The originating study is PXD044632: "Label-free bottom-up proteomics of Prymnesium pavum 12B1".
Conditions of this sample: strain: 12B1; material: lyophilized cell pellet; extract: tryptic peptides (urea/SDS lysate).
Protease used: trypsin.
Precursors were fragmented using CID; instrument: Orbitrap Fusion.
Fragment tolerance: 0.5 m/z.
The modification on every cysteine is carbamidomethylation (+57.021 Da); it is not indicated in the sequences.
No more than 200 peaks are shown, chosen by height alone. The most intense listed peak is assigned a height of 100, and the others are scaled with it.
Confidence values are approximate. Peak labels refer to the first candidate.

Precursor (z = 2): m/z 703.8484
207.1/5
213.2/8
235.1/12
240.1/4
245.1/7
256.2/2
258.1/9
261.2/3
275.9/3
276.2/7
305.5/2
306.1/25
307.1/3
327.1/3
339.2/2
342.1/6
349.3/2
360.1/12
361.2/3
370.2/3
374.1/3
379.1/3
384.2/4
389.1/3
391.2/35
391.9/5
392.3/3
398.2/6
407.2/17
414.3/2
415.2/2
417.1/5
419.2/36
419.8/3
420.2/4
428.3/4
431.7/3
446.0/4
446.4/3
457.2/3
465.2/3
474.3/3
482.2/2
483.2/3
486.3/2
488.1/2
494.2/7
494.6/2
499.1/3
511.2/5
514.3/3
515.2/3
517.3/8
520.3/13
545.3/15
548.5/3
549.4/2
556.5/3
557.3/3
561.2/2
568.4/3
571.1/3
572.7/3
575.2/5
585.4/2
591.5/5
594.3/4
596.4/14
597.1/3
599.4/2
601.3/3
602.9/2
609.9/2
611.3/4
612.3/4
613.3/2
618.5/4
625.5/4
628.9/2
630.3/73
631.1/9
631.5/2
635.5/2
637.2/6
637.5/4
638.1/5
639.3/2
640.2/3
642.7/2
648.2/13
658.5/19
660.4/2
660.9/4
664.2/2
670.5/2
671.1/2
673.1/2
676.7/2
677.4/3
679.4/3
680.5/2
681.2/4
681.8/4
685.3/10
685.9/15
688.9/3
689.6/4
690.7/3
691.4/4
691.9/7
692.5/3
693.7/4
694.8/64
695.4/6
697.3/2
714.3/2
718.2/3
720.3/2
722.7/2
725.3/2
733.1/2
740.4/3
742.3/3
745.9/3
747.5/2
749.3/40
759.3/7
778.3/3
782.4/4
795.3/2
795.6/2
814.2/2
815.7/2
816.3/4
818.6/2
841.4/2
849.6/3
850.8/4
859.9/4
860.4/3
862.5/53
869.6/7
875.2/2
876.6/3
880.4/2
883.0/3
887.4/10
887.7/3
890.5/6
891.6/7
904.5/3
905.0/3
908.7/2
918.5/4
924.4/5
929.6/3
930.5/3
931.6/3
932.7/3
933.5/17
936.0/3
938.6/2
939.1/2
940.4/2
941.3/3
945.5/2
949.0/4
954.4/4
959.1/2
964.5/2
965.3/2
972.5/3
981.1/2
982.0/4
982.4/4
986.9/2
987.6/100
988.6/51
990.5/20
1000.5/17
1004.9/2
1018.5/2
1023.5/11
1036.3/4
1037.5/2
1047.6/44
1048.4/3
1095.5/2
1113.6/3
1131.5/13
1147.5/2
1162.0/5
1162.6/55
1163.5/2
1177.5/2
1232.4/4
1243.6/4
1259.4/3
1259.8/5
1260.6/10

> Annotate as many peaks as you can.
630.3 -> y12++ or y5-H2O; 694.8 -> parent-H2O++; 1162.6 -> y11; 862.5 -> y7; 1047.6 -> y10; 749.3 -> y6; 990.5 -> y9; 658.5 -> b7; 407.2 -> y3; 1000.5 -> b10; 933.5 -> y8; 545.3 -> b6; 1131.5 -> b11; 648.2 -> y5; 520.3 -> y4; 360.1 -> b3; 887.4 -> b9; 1260.6 -> b12; 258.1 -> y2-H2O; 276.2 -> y2; 245.1 -> b2; 759.3 -> b8; 342.1 -> b3-H2O; 1243.6 -> b12-NH3; 474.3 -> b5; 1048.4 -> y10 isotope; 361.2 -> b3 isotope; 1113.6 -> b11-H2O; 1163.5 -> y11 isotope

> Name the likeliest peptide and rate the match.
1. FPDGGALTQIMEK, firm, 99%

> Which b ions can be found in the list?
b2, b3, b5, b6, b7, b8, b9, b10, b11 and b12.

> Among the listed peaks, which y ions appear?
y2, y3, y4, y5, y6, y7, y8, y9, y10 and y11.

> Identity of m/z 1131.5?
That's b11 at m/z 1131.5, in other words the first 11 residues (FPDGGALTQIM), charge 1+.